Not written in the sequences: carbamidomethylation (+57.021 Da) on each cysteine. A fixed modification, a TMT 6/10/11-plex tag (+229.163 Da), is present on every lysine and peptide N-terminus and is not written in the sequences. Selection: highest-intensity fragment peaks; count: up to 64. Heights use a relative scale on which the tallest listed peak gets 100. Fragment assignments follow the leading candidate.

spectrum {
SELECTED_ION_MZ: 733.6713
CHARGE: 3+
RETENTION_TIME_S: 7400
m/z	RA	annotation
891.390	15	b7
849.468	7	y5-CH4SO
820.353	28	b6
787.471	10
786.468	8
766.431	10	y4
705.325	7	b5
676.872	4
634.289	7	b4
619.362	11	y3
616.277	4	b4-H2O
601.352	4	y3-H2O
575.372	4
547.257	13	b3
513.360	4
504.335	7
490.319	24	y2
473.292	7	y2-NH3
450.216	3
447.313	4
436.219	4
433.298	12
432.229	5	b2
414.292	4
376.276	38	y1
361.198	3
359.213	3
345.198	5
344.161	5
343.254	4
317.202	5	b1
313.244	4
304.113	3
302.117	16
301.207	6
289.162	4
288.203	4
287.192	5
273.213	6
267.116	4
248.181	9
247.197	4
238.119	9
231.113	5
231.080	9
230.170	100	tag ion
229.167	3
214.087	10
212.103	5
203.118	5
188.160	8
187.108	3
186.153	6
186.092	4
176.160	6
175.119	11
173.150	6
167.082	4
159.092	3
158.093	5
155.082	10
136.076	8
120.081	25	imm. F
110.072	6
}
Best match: SDDSADAM[+15.9949]TFM[+15.9949]FENK, probability 0.99
Modified residues: oxidation on M8 and oxidation on M11
Error: +0.3 ppm
Explained intensity: 53%
Residues the ladder does not order: M8-M11

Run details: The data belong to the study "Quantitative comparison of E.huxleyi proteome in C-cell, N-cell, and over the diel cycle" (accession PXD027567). The sample was prepared from Emiliania huxleyi. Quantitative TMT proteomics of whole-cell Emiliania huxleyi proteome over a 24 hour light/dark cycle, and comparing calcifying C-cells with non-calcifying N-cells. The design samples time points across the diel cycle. Protein digestion was performed with trypsin. Instrument = Q Exactive HF; fragmentation = HCD.